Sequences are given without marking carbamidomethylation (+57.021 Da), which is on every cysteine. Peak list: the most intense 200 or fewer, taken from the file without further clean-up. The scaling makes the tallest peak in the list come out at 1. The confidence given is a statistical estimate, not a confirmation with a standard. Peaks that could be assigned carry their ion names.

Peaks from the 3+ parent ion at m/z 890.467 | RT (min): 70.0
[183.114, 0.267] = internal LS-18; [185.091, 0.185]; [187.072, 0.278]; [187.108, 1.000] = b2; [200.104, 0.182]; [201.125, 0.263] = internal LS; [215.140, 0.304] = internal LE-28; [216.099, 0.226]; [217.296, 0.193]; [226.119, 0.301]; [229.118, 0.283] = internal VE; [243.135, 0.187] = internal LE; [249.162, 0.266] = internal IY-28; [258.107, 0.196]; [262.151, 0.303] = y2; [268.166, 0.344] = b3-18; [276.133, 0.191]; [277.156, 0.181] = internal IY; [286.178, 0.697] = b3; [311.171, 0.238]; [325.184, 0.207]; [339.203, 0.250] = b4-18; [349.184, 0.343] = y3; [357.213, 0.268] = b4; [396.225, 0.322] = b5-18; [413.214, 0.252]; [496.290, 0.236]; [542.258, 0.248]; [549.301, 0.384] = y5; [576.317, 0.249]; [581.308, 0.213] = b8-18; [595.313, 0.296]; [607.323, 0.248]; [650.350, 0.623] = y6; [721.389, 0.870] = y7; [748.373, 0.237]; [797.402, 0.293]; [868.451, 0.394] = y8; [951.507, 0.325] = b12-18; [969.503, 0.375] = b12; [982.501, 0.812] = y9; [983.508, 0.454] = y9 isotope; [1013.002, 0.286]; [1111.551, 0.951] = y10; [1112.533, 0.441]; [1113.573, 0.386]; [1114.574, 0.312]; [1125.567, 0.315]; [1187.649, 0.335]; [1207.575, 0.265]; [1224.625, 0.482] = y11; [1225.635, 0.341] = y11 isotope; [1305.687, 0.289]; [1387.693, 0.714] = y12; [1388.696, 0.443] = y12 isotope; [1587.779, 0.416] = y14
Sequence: SVVAGGGAVEAALSIYLENFATSLSSR - 99%
Elemental formula: C117H189N31O40; Matched intensity: 66%; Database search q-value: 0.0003; Source protein: T-complex protein 1 subunit alpha (tcp1-alpha, V5RFY2)

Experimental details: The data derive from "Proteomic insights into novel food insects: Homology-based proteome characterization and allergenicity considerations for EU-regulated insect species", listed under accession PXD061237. Proteolytic enzyme: trypsin. The instrument was Q Exactive HF.